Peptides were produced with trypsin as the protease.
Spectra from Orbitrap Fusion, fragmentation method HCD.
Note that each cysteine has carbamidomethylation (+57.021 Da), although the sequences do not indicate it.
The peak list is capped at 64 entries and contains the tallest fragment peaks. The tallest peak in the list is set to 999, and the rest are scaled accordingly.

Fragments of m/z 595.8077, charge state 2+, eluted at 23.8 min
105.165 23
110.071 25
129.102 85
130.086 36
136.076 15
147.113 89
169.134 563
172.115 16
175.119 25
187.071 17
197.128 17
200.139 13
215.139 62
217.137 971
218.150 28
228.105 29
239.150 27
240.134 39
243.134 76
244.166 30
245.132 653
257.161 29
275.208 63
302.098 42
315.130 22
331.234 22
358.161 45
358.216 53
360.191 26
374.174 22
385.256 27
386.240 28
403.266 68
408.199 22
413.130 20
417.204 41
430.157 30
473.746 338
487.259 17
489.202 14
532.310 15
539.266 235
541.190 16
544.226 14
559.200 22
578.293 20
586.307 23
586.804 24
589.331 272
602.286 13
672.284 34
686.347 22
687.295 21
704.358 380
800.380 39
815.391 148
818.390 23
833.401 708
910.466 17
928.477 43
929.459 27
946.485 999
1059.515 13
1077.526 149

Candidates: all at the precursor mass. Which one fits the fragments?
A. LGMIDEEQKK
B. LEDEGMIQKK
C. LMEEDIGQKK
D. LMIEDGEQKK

Result: D, LMIEDGEQKK.

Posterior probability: 0.99
Peaks accounted for:
147.113,y1+
275.208,y2+
403.266,y3+
532.310,y4+
589.331,y5+
704.358,y6+
833.401,y7+
417.204,y7++
946.485,y8+
473.746,y8++
1077.526,y9+
539.266,y9++
245.132,b2+
358.216,b3+
487.259,b4+
602.286,b5+
129.102,y1-H2O+
130.086,y1-NH3+
385.256,y3-H2O+
386.240,y3-NH3+
686.347,y6-H2O+
815.391,y7-H2O+
408.199,y7-H2O++
928.477,y8-H2O+
929.459,y8-NH3+
1059.515,y9-H2O+
217.137,a2+
586.804,precursor-H2O++
187.071,internal GE
215.139,internal IE-CO
243.134,internal IE
257.161,internal QK
302.098,internal EDG
315.130,internal GEQ
358.161,internal IED
374.174,internal MIE
430.157,internal DGEQ
489.202,internal MIED